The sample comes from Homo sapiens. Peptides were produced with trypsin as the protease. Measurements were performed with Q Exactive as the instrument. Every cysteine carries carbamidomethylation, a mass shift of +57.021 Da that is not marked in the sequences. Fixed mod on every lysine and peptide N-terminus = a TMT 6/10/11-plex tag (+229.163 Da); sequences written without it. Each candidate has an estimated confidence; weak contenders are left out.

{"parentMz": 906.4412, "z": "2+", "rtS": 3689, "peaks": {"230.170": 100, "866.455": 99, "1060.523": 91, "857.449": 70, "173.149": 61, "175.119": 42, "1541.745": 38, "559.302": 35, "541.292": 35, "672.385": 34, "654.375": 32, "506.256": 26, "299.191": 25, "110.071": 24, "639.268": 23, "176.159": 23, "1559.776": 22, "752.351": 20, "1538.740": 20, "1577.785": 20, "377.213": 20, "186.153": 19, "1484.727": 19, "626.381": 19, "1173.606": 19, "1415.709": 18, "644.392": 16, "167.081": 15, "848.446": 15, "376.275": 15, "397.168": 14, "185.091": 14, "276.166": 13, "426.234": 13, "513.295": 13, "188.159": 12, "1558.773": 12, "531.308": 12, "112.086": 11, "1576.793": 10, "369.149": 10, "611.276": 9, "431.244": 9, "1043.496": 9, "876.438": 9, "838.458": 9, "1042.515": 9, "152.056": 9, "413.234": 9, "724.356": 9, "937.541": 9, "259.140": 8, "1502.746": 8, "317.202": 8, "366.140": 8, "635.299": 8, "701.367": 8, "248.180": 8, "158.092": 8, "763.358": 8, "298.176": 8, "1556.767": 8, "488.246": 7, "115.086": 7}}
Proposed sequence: S(ph)GGQLPSLQEETTR
ID confidence: firm, 99%
Next best: none close
Error: +0.7 ppm; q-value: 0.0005; Measured neutral mass: 1810.868 Da; Residues the ladder does not order: G2-Q4, P6-S7
Assigned peaks: 230.170 (whole tag) | 1060.523 (y9) | 857.449 (p-H3PO4^2+) | 175.119 (y1) | 541.292 (b4-H3PO4) | 654.375 (b5-H3PO4) | 506.256 (y4) | 639.268 (b4) | 752.351 (b5) | 377.213 (y3) | 1173.606 (y10) | 1415.709 (y13) | 397.168 (b1) | 276.166 (y2) | 426.234 (internal QLPS) | 112.086 (imm R-NH3) | 611.276 (a4) | 1043.496 (y9-NH3) | 876.438 (y7) | 838.458 (b7-H3PO4) | 1042.515 (y9-H2O) | 413.234 (b3-H3PO4) | 724.356 (a5) | 259.140 (y2-NH3) | 635.299 (y5) | 158.092 (y1-NH3) | 763.358 (y6) | 298.176 (internal LPS) | 488.246 (y4-H2O)